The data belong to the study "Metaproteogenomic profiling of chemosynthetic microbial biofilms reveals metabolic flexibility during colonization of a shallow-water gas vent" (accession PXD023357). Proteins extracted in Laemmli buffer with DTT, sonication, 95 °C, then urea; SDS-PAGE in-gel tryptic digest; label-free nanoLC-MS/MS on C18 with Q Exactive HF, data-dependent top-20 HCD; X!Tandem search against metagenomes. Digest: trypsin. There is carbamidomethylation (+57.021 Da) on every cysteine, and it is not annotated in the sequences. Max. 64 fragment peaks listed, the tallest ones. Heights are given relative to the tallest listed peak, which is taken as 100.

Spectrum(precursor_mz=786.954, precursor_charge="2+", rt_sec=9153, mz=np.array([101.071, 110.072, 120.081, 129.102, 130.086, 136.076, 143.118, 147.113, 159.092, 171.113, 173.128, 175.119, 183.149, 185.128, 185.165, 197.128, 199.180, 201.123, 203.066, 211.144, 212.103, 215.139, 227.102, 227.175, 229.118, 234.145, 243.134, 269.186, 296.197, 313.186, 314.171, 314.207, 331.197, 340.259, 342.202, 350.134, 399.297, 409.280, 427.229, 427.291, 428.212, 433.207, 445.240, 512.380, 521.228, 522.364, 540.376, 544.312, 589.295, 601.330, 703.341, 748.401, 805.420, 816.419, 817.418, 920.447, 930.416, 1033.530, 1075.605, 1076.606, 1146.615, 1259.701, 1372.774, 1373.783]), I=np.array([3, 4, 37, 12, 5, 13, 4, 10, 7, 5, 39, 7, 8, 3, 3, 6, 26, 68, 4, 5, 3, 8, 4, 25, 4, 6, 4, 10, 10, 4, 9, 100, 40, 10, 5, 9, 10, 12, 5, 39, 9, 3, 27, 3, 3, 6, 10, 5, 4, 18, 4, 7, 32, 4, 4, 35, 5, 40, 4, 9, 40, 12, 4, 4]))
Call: TLVLILDGFGVNPSK
Probability correct: 0.75
Other contenders: none
Peak assignments: imm. F = 120.081; y1-H2O = 129.102; y1-NH3 = 130.086; y1 = 147.113; b2-H2O = 197.128; internal LI-CO = 199.180; internal LD-CO = 201.123; internal NP = 212.103; b2 = 215.139; internal LI = 227.175; internal LD = 229.118; y2 = 234.145; b3-H2O = 296.197; y3-H2O = 313.186; y3-NH3 = 314.171; b3 = 314.207; y3 = 331.197; internal LIL = 340.259; internal ILD = 342.202; a4 = 399.297; b4-H2O = 409.280; y4-H2O = 427.229; b4 = 427.291; y4-NH3 = 428.212; internal LDGF = 433.207; y4 = 445.240; a5 = 512.380; b5-H2O = 522.364; b5 = 540.376; y5 = 544.312; y6 = 601.330; y7 = 748.401; y8 = 805.420; y9 = 920.447; y10 = 1033.530; y11 = 1146.615; y12 = 1259.701